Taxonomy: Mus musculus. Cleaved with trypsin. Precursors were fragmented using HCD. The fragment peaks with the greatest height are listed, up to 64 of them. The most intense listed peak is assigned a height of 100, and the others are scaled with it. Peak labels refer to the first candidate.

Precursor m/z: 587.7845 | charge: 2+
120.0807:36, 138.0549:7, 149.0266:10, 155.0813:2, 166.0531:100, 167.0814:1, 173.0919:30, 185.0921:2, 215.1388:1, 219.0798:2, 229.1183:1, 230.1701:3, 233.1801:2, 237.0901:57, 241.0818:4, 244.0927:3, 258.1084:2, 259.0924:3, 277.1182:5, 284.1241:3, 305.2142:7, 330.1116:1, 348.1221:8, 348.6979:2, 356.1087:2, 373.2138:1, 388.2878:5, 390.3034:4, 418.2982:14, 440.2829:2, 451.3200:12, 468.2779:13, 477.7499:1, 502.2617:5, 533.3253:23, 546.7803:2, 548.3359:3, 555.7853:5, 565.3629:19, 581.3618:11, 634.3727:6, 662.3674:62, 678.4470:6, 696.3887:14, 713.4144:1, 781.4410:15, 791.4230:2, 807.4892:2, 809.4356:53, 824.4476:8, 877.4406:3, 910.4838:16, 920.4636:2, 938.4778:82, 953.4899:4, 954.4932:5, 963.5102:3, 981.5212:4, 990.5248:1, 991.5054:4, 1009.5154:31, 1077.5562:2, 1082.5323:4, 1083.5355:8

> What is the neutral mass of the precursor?
1173.554 Da, which is the difference m/z − 1.00728 multiplied by 2.

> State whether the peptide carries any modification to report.
Yes, the following: a TMTpro tag on the N-terminus and oxidation on M7.

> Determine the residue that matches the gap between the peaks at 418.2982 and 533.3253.
The gap equals 115.0271 and corresponds to aspartate (D), which has a residue mass of 115.0269.

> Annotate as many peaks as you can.
166.05 = y1, 237.09 = y2, 418.30 = b1, 533.33 = b2, 662.37 = b3, 809.44 = b4, 938.48 = b5, 1009.52 = b6, 173.09 = y2-CH4SO, 219.08 = y2-H2O, 348.12 = y3-H2O, 791.42 = b4-H2O, 920.46 = b5-H2O, 991.51 = b6-H2O, 390.30 = a1, 634.37 = a3, 781.44 = a4, 910.48 = a5, 981.52 = a6, 555.79 = p-CH4SO++, 277.12 = int. EF, 120.08 = Imm-F, 305.21 = cleaved tag

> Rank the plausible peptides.
- (tmtpro)-IDEFEAM(ox) [confident, 99%]

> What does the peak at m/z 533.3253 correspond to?
The ion at m/z 533.3253 is b2, corresponding to the first 2 residues (ID), charge 1+.

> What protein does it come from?
Ezrin (Ezr, P26040), residues 580 to 586; the same sequence is also encoded elsewhere (other genes: 1).

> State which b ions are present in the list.
b1, b2, b3, b4, b5 and b6.